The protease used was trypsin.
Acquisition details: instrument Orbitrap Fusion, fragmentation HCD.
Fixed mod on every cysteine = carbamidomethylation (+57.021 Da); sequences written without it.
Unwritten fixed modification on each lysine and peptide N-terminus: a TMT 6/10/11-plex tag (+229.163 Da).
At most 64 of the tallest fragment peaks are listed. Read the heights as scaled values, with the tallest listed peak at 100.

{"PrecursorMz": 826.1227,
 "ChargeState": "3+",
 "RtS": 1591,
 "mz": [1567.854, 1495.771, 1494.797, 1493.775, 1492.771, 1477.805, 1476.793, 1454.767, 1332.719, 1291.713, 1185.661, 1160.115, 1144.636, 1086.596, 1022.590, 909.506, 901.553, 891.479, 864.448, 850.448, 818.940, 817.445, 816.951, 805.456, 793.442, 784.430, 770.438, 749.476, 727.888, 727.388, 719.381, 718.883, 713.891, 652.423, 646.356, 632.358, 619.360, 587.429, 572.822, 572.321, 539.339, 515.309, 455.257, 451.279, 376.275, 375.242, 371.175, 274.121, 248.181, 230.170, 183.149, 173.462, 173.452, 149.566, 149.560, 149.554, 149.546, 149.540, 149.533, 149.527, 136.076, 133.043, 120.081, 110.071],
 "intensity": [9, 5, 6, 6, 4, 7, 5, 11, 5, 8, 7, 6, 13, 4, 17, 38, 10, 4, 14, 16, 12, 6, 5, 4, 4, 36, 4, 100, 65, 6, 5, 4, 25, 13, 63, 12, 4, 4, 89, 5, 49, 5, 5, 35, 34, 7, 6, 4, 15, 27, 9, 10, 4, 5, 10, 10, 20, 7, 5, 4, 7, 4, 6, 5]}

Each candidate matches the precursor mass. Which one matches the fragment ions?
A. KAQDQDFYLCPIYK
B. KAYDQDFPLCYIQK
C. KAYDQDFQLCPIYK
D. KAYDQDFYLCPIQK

Option A. A count of matched b and y ions gives 23 for A, 2 for B, 14 for C and 2 for D.

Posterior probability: 0.99
Labelled peaks:
  749.476 y4
  572.822 b6^2
  727.888 b8^2
  646.356 b7^2
  539.339 y2
  909.506 y5
  784.430 b9^2
  451.279 b4^2
  376.275 y1
  230.170 tag ion
  1022.590 y6
  864.448 b10^2
  652.423 y3
  1144.636 b6
  1454.767 b8
  901.553 b4
  1567.854 b9
  1291.713 b7
  136.076 immonium Y
  1185.661 y7
  375.242 y4^2
  120.081 immonium F
  371.175 int. LCP
  1332.719 y8
  455.257 y5^2
  515.309 b5^2
  719.381 b8-NH3^2
  133.043 immonium C(cam)
  587.429 b1
  274.121 int. LC
  718.883 b8-H2O^2